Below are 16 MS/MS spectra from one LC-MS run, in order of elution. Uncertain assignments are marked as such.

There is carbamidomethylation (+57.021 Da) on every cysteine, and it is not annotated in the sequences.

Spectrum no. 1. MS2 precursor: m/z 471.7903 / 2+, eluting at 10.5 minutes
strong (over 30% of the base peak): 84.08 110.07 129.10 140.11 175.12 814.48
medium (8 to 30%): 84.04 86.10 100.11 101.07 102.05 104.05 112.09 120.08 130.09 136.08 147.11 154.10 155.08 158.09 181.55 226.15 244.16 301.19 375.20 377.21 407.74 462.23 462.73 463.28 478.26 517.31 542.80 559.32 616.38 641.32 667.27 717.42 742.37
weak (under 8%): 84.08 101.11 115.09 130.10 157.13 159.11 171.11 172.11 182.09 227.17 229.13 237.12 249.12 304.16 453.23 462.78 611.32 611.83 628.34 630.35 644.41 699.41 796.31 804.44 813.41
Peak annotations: 175.12: y1 +R | 517.31: y4 +TK[+56.0262]G | 616.38: y5 +V | 717.42: y6 +T | 814.48: y7 +P | 407.74: y7^2 | 226.15: b2 +KP | 158.09: y1-17 | 699.41: y6-18 | 101.11: a1 | 462.78: prec-18^2 | 463.28: prec-17^2 | 84.08: immonium K-17 | 112.09: immonium R-17
First choice: KPTVTK[+56.0262]GR (0.85)

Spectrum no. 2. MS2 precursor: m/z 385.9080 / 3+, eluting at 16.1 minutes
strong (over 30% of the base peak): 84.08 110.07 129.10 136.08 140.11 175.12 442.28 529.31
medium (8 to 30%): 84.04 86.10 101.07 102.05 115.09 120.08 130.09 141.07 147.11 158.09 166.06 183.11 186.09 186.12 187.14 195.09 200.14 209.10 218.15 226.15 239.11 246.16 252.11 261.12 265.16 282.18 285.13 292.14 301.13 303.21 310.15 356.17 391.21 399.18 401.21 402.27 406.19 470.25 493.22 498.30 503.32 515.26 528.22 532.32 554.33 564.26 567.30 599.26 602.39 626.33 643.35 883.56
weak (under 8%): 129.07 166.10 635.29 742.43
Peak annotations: 147.11: y1 +K | 218.15: y2 +A | 402.27: y3 +K[+56.0262] | 503.32: y4 +T | 602.39: y5 +V | 883.56: y7 +PK[+56.0262] | 442.28: y7^2 | 554.33: b5 | 129.10: y1-18 | 130.09: y1-17 | 200.14: y2-18 | 84.08: immonium K-17
First choice: SGKPK[+56.0262]VTK[+56.0262]AK (0.40)

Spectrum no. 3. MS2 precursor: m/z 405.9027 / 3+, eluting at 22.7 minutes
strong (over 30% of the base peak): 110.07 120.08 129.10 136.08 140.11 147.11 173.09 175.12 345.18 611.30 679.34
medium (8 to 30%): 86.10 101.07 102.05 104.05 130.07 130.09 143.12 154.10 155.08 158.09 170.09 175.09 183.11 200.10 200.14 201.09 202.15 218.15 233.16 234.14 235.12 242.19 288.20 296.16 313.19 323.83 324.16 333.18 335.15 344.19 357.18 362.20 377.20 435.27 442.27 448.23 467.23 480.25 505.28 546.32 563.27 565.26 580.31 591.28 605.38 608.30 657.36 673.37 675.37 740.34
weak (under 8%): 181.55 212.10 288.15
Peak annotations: 147.11: y1 +K | 234.14: y2 +S | 362.20: y3 +Q | 546.32: y4 +K[+56.0262] | 675.37: y5 +E | 242.19: b2 +LK | 129.10: y1-18 | 130.09: y1-17 | 344.19: y3-18 | 345.18: y3-17 | 173.09: y3-17^2 | 657.36: y5-18 | 86.10: immonium L/I | 101.07: immonium Q | 102.05: immonium E
First choice: LKAEVEK[+56.0262]QSK (0.90)

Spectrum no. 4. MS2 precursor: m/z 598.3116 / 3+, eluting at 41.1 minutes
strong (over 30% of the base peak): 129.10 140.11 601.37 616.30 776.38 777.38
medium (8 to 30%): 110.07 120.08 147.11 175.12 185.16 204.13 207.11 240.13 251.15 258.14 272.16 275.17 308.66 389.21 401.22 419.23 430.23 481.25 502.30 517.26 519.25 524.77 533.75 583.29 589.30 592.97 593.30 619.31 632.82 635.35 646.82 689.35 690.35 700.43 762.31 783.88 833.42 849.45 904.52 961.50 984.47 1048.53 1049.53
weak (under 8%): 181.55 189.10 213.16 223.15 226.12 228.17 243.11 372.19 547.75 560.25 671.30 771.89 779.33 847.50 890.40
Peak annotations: 175.12: y1 +R | 519.25: y5 | 616.30: y6 +P | 308.66: y6^2 | 771.89: y14^2 | 251.15: b2 +HL | 635.35: b5 +K[+56.0262]AE | 849.45: b7 +VD | 1049.53: b9 +AE | 223.15: a2 | 110.07: immonium H
First choice: HLK[+56.0262]AEVDAEKPGATDR (0.40)

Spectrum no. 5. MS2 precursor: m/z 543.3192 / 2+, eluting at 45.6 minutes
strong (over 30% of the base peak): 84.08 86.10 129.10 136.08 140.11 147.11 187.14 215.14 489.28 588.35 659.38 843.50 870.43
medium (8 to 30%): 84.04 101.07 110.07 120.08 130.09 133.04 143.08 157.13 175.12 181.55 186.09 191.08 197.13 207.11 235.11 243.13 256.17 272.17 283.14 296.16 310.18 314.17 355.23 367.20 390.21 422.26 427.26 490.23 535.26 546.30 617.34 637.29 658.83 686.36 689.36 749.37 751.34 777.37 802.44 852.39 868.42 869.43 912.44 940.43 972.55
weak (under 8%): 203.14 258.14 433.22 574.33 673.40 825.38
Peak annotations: 175.12: y1 +R | 390.21: y3 +SQ | 489.28: y4 +V | 588.35: y5 +V | 659.38: y6 +A | 843.50: y7 +K[+56.0262] | 422.26: y7^2 | 972.55: y8 +E | 243.13: b2 +IE | 427.26: b3 +K[+56.0262] | 215.14: a2 | 355.23: int(K[+56.0262]AV) | 84.04: immonium E-18 | 86.10: immonium L/I | 101.07: immonium Q
First choice: IEK[+56.0262]AVVSQR (0.90)

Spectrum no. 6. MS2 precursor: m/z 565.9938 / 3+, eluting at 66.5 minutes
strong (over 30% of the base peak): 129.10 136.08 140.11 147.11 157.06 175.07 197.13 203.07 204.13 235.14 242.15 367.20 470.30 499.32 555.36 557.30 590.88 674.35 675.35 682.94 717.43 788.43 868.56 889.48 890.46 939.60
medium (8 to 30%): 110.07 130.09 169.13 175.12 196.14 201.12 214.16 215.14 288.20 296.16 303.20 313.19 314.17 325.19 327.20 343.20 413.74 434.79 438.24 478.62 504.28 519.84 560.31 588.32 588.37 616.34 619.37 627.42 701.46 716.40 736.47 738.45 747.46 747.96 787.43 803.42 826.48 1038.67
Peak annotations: 147.11: y1 +K | 204.13: y2 +G | 303.20: y3 +V | 499.32: y5 +PV | 627.42: y6 +K | 868.56: y8 +GK[+56.0262] | 434.79: y8^2 | 939.60: y9 +A | 470.30: y9^2 | 1038.67: y10 +V | 519.84: y10^2 | 555.36: y11^2 +A | 590.88: y12^2 +A | 682.94: y13^2 +K[+56.0262] | 747.46: y14^2 +E | 203.07: b2 +SD | 129.10: y1-18 | 130.09: y1-17 | 738.45: y14-18^2 | 175.07: a2 | 242.15: int(AAV) | 313.19: int(AGK[+56.0262]) | 327.20: int(K[+56.0262]AA) | 747.96: y14^2 iso1
First choice: SDEK[+56.0262]AAVAGK[+56.0262]KPVVGK (0.85)

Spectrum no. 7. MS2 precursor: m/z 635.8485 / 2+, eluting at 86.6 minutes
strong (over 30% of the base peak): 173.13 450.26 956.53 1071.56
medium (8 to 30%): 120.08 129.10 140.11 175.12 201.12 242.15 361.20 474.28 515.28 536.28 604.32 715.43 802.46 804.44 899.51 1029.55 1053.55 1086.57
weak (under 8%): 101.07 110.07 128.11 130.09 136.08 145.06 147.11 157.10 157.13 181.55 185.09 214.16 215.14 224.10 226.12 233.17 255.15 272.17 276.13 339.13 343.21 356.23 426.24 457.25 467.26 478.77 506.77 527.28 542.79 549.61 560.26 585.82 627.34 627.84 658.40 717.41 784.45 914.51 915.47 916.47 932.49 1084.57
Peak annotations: 175.12: y1 +R | 272.17: y2 +P | 343.21: y3 +A | 457.25: y4 +N | 604.32: y5 +F | 717.41: y6 +L | 804.44: y7 +S | 932.49: y8 +Q | 1029.55: y9 +P | 515.28: y9^2 | 1086.57: y10 +G | 242.15: b2 +K[+56.0262]G | 467.26: b4 +PQ | 255.15: y2-17 | 915.47: y8-17 | 506.77: y9-17^2 | 536.28: b5-18 | 157.13: a1 | 214.16: a2 | 627.34: prec-17^2 | 426.24: int(PQSL) | 101.07: immonium Q | 120.08: immonium F | 627.84: prec-17^2 iso1 | 916.47: y8-17 iso1
First choice: K[+56.0262]GPQSLFNAPR (0.85)

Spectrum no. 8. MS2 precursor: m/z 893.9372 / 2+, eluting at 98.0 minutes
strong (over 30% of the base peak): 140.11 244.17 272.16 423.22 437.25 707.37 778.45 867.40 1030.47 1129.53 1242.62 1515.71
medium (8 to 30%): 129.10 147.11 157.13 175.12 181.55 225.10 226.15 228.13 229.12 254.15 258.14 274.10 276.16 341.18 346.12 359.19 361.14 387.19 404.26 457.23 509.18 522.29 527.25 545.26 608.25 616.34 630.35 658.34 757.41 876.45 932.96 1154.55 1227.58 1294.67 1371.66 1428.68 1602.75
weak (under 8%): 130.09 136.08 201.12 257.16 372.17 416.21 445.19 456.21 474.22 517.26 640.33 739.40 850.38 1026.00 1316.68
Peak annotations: 147.11: y1 +K | 276.16: y2 +E | 423.22: y3 +F | 522.29: y4 +V | 707.37: y6 +GQ | 867.40: y7 +C | 1030.47: y8 +Y | 1129.53: y9 +V | 1242.62: y10 +I | 1371.66: y11 +E | 1428.68: y12 +G | 1515.71: y13 +S | 1602.75: y14 +S | 272.16: b2 +K[+56.0262]S | 359.19: b3 +S | 416.21: b4 +G | 545.26: b5 +E | 658.34: b6 +I | 757.41: b7 +V | 129.10: y1-18 | 130.09: y1-17 | 258.14: y2-18 | 850.38: y7-17 | 254.15: b2-18 | 341.18: b3-18 | 527.25: b5-18 | 640.33: b6-18 | 739.40: b7-18 | 157.13: a1 | 244.17: a2 | 517.26: a5 | 630.35: a6 | 228.13: int(QV) | 274.10: int(SGE) | 346.12: int(CGQ) | 361.14: int(SSGE) | 387.19: int(SGEI) | 445.19: int(CGQV) | 509.18: int(YCGQ) | 136.08: immonium Y
First choice: K[+56.0262]SSGEIVYCGQVFEK (0.90)

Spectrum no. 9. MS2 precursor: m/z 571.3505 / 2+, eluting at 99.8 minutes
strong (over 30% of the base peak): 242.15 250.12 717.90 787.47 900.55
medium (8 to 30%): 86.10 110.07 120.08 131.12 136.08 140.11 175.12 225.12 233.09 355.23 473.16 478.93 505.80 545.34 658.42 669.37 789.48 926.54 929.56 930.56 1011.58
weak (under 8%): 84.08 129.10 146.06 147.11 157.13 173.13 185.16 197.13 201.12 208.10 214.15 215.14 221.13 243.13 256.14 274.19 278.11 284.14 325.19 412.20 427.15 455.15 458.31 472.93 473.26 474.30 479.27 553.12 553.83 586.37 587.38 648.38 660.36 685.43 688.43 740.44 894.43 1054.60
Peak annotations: 175.12: y1 +R | 274.19: y2 +V | 458.31: y3 +K[+56.0262] | 545.34: y4 +S | 658.42: y5 +L | 787.47: y6 +E | 900.55: y7 +L | 242.15: b2 +LQ | 355.23: b3 +L | 1011.58: y8-17 | 505.80: y8-18^2 | 225.12: b2-17 | 214.15: a2 | 173.13: int(LS-28) | 201.12: int(LS) | 215.14: int(LE-28) | 243.13: int(LE) | 86.10: immonium L/I
First choice: LQLELSK[+56.0262]VR (0.90)

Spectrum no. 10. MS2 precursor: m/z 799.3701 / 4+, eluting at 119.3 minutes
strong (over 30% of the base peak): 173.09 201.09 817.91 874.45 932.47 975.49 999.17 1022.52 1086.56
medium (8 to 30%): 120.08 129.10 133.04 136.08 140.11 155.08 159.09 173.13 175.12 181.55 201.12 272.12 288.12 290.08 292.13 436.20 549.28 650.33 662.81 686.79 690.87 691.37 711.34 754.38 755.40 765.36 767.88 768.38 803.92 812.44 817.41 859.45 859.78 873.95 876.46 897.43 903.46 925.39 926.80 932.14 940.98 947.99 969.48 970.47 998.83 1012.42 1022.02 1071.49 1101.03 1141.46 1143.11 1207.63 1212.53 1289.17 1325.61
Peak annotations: 175.12: y1 +R | 436.20: y3 +TC | 549.28: y4 +L | 650.33: y5 +T | 765.36: y6 +D | 925.39: y7 +C | 1012.42: y8 +S | 1141.46: y9 +E | 201.12: b2 +TV | 662.81: b10^2 | 767.88: b12^2 +PL | 817.41: b13^2 +V | 873.95: b14^2 +L | 173.13: a2 | 120.08: immonium F | 133.04: immonium C(cam) | 136.08: immonium Y | 768.38: b12^2 iso1 | 817.91: b13^2 iso1 | 874.45: b14^2 iso1
First choice: TVYCNVHK[+56.0262]HEPLVLFCESCDTLTCR (0.80)

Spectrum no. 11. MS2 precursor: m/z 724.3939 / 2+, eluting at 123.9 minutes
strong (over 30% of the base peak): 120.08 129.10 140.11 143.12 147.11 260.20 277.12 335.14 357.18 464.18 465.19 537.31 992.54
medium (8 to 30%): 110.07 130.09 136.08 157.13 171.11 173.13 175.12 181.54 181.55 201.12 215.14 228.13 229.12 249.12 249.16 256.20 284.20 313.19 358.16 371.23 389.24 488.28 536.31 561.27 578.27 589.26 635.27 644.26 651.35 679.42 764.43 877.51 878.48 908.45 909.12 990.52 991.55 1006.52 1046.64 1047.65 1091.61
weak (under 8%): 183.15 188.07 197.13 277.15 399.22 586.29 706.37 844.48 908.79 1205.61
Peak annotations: 147.11: y1 +K | 260.20: y2 +I | 488.28: y4 +NN | 651.35: y5 +Y | 764.43: y6 +L | 877.51: y7 +I | 992.54: y8 +D | 1091.61: y9 +V | 357.18: b3 +GDK[+56.0262] | 399.22: b7^2 | 129.10: y1-18 | 130.09: y1-17 | 136.08: immonium Y
First choice: GDK[+56.0262]VDILYNNIK (0.90)

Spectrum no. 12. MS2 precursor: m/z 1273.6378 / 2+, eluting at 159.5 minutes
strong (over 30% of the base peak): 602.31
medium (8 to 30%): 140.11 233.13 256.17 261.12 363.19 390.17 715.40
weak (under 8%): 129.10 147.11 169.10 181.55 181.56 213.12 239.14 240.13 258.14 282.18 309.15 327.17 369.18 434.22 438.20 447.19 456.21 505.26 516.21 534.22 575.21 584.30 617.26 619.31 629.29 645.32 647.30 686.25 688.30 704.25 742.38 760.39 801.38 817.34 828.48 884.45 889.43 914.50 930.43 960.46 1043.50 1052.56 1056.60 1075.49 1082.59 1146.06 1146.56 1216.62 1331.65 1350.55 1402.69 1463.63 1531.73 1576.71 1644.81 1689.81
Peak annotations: 147.11: y1 +K | 363.19: y3 +SE | 434.22: y4 +A | 505.26: y5 +A | 602.31: y6 +P | 715.40: y7 +I | 828.48: y8 +L | 1056.60: y10 +DI | 1216.62: y11 +C | 1331.65: y12 +D | 1402.69: y13 +A | 1531.73: y14 +E | 1644.81: y15 +L | 1146.06: y21^2 | 256.17: b2 +AK[+56.0262] | 645.32: b5 +PYE | 129.10: y1-18 | 258.14: y2-18 | 584.30: y6-18 | 239.14: b2-17 | 884.45: b8-18 | 169.10: int(PA) | 233.13: int(PY-28) | 240.13: int(PAA) | 261.12: int(PY) | 282.18: int(K[+56.0262]P) | 327.17: int(PAAS) | 390.17: int(PYE) | 447.19: int(PYEG) | 456.21: int(PAASE) | 534.22: int(PYEGS) | 647.30: int(PYEGSI) | 1146.56: y21^2 iso1
First choice: AK[+56.0262]PYEGSILEADCDILIPAASEK (0.90)

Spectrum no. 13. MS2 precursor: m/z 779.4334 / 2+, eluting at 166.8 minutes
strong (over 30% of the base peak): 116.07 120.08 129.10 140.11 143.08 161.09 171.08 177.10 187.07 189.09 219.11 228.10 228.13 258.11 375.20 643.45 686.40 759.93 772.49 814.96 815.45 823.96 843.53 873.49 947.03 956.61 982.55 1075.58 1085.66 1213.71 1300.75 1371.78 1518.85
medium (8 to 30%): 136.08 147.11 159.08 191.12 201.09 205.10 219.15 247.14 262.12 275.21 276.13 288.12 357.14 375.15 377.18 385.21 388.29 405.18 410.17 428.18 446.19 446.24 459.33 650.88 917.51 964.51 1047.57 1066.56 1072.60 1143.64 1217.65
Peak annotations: 1072.60: y8 | 1143.64: y9 +A | 205.10: b2 +FG | 177.10: a2 | 120.08: immonium F
First choice: FGPLASVK[+56.0262]IMWPR (0.25)

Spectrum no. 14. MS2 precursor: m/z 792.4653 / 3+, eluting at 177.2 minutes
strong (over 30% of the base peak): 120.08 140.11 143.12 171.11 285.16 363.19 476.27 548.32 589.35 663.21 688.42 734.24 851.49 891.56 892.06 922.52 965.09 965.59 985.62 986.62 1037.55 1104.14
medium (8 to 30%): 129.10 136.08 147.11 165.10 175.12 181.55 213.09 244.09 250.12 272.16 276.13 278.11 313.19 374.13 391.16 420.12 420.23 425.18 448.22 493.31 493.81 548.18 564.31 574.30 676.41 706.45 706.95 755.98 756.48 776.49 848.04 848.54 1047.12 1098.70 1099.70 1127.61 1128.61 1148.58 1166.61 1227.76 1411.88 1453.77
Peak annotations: 175.12: y1 +R | 548.32: y4 +PYL | 676.41: y5 +K | 985.62: y8 +PLV | 493.31: y8^2 | 1098.70: y9 +L | 171.11: b2 +AV | 285.16: b3 +N | 448.22: b4 +Y | 143.12: a2 | 420.23: a4 | 425.18: int(NYF) | 120.08: immonium F | 136.08: immonium Y
First choice: AVNYFSK[+56.0262]VK[+56.0262]QLPLVKPYLR (0.40)

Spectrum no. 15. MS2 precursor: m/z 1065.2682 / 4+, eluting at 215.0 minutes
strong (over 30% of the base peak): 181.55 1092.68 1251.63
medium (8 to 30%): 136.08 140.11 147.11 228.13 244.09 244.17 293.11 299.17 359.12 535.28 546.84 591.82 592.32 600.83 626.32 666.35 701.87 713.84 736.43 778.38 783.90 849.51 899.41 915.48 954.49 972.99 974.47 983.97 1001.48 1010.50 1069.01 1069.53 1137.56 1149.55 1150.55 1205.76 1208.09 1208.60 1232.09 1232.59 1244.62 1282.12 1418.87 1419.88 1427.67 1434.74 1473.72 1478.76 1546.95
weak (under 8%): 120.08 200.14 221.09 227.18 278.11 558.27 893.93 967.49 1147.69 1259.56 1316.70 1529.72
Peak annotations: 954.49: y9 | 1251.63: y12 +PAE | 626.32: y12^2 | 1478.76: y15 +GAV | 983.97: y19^2 | 1069.01: y21^2 +GL | 1150.55: y22^2 +Y | 1232.09: y23^2 +Y | 1427.67: y26^2 +YEV | 228.13: b2 +QV | 299.17: b3 +A | 558.27: b5 +CV | 915.48: b8 +PLF | 1137.56: y11-17 | 200.14: a2 | 120.08: immonium F | 136.08: immonium Y | 1232.59: y23^2 iso1
First choice: QVACVPLFATLMAYEVYYGLTEEEGAVPAEHQVAMAAAR at M+2 (0.90)

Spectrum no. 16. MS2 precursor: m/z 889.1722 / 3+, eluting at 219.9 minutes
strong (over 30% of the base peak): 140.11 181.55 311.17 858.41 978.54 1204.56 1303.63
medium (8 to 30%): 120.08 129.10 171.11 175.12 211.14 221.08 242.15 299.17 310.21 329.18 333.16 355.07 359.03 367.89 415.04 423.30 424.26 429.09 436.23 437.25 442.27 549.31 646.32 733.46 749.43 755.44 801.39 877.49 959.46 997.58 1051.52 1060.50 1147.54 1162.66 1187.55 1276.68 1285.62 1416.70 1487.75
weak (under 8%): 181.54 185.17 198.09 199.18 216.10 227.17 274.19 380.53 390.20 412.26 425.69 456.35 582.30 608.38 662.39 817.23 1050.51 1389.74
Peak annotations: 175.12: y1 +R | 436.23: y3 +FN | 549.31: y4 +L | 662.39: y5 +I | 749.43: y6 +S | 877.49: y7 +Q | 978.54: y8 +T | 1162.66: y9 +K[+56.0262] | 1050.51: b10 | 1276.68: b12 +IL | 185.17: a2 | 120.08: immonium F | 1051.52: b10 iso1
First choice: IVDGPDPENIILILK[+56.0262]TQSILFNR at M+1 (0.90)

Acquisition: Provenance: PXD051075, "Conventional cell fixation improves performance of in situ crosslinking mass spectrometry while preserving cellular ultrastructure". The study's record names Escherichia coli and Homo sapiens. Recorded for this sample: strain: A549; material: cells; treatment: 4% formaldehyde fixation; dose: 1 mM labeling reagent; time: 30 min labeling; medium: Ham's F-12K with 10% FBS. enzyme=trypsin. Acquisition details: instrument Orbitrap Eclipse, fragmentation HCD.